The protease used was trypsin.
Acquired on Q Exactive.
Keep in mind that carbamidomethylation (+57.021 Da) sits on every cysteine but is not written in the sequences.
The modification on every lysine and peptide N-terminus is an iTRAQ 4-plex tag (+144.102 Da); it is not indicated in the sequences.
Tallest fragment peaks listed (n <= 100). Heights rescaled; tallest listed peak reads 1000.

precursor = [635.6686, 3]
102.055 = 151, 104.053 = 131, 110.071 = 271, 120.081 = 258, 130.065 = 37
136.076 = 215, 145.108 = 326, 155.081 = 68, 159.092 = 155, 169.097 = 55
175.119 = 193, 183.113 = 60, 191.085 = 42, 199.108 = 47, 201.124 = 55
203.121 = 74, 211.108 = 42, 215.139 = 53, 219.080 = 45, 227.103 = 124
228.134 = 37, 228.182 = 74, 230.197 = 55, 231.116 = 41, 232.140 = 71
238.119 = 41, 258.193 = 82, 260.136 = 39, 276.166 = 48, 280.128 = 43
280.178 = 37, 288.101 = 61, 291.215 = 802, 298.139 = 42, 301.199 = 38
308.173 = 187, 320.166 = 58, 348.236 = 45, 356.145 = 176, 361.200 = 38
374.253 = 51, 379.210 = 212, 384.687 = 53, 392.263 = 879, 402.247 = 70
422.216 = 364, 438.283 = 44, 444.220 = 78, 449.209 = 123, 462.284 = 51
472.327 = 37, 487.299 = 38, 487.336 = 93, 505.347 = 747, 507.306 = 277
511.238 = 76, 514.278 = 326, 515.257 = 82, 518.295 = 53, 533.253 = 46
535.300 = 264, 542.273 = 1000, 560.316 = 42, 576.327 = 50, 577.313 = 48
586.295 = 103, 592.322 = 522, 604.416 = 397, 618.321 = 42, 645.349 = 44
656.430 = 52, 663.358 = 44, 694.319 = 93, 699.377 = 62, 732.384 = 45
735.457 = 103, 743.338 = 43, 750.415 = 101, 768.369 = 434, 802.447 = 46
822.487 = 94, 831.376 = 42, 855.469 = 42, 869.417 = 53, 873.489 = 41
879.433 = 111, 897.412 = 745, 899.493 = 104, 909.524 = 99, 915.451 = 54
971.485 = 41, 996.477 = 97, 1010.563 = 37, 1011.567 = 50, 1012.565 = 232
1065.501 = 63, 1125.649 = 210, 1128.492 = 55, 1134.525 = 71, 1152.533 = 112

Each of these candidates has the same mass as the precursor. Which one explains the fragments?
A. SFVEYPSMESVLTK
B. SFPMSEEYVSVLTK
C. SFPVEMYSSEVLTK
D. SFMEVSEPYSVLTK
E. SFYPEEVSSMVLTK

Best fit: E
How many b and y ions match? 6 for A, 6 for B, 6 for C, 6 for D and 13 for E.

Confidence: very high
Peak annotations: y1 = 291.215; y2 = 392.263; y3 = 505.347; y4 = 604.416; y5 = 735.457; y6 = 822.487; y7 = 909.524; b1 = 232.140; b2 = 379.210; b3 = 542.273; b5 = 768.369; b6 = 897.412; b7 = 996.477; y2-H2O = 374.253; y3-H2O = 487.336; y9-H2O(2+) = 560.316; b2-H2O = 361.200; b8-H2O = 1065.501; b9-H2O = 1152.533; a3 = 514.278; a6 = 869.417; internal SM-CO = 191.085; internal PE-CO = 199.108; internal MV-CO = 203.121; internal LT = 215.139; internal SM = 219.080; internal PE = 227.103; internal MV = 231.116; internal PEE = 356.145; imm E = 102.055; imm M = 104.053; imm F = 120.081; imm Y = 136.076; intact tag = 145.108